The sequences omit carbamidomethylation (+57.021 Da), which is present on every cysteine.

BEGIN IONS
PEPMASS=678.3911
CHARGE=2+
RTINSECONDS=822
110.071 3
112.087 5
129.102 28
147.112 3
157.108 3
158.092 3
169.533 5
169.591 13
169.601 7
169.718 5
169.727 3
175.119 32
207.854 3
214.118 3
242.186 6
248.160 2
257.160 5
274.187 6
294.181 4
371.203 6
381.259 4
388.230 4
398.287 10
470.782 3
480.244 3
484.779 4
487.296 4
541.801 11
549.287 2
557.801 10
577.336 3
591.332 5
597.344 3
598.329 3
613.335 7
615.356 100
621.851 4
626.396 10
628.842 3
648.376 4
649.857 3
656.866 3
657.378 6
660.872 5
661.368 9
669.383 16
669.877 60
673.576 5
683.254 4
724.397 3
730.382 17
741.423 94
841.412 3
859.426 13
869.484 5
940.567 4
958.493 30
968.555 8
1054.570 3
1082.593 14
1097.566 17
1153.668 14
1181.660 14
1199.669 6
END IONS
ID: LKRVEDQVNVR
Conf.: 99%
Could also be: none
Precursor error: -0.3 ppm; Explained intensity: 80%; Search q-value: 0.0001; Neutral mass: 1354.768 Da
Fragment annotation: 175.119 (y1), 274.187 (y2), 388.230 (y3), 487.296 (y4), 615.356 (y5), 730.382 (y6), 859.426 (y7), 958.493 (y8), 557.801 (y9++), 621.851 (y10++), 242.186 (b2), 398.287 (b3), 626.396 (b5), 741.423 (b6), 869.484 (b7), 968.555 (b8), 484.779 (b8++), 1082.593 (b9), 541.801 (b9++), 1181.660 (b10), 591.332 (b10++), 157.108 (y1-H2O), 158.092 (y1-NH3), 257.160 (y2-NH3), 371.203 (y3-NH3), 598.329 (y5-NH3), 841.412 (y7-H2O), 1097.566 (y9-NH3), 549.287 (y9-NH3++), 613.335 (y10-NH3++), 381.259 (b3-NH3), 724.397 (b6-NH3), 1153.668 (a10), 669.383 (p-H2O++), 669.877 (p-NH3++), 214.118 (internal-VN), 112.087 (immonium R-NH3)

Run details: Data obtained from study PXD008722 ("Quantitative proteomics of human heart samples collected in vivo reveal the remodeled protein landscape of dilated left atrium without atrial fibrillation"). Sample origin: Homo sapiens. Sample details: material: right atrium biopsy; clinical group: mitral valve regurgitation; fraction: 3. Peptides were produced with trypsin as the protease. Acquired on Q Exactive with HCD.